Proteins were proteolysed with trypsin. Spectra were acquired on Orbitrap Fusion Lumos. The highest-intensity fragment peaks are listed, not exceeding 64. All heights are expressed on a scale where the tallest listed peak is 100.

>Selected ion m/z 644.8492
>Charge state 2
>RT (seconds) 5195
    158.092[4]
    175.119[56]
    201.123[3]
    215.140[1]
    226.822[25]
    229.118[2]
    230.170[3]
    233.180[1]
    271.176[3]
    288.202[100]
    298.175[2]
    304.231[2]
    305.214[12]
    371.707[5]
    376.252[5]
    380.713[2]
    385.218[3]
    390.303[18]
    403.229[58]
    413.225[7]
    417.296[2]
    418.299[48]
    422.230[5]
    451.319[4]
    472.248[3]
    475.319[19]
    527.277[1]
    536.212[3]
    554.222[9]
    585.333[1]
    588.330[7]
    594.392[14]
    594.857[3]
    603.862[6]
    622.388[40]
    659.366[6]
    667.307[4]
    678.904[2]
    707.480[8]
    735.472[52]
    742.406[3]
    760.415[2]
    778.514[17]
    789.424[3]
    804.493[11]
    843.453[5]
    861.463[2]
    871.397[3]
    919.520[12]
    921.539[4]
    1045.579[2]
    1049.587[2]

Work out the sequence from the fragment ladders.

From precursor m/z 644.8492 and charge 2+, the neutral mass comes to 1287.684 Da.

y fragments, read from the C-terminus, starting with one water and one proton (19.018):
y1 175.119: +156.101 = R
y2 288.202: +113.083 = L/I
y3 403.229: +115.027 = D
y4 554.222: +150.993 = C(+47.98)
y5 667.307: +113.085 = L/I
y7 871.397: +204.090 = possibly F + G
Spacing between the final y ion and MH+: 417.29 = L/I with the terminal +304.21

b ions: N-terminus first, starting mass one proton (1.007):
b1 418.299: +417.292 = L/I with the terminal +304.21
b2 475.319: +57.020 = G
b3 622.388: +147.069 = F
b4 735.472: +113.084 = L/I

The match is the peptide [+304.2071]-IGFLC[+47.9847]DIR. Its calculated mass is 1287.682 Da. The mass differences alone cannot distinguish L from I.

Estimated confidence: fairly high, 90%
Annotated peaks: [(158.09, "y1-NH3"), (175.12, "y1"), (201.12, "internal-DI-CO"), (229.12, "internal-DI"), (271.18, "y2-NH3"), (288.20, "y2"), (305.21, "whole tag"), (385.22, "y3-H2O"), (390.30, "a1"), (403.23, "y3"), (418.30, "b1"), (475.32, "b2"), (536.21, "y4-H2O"), (554.22, "y4"), (594.39, "a3"), (622.39, "b3"), (667.31, "y5"), (707.48, "a4"), (735.47, "b4"), (871.40, "y7")]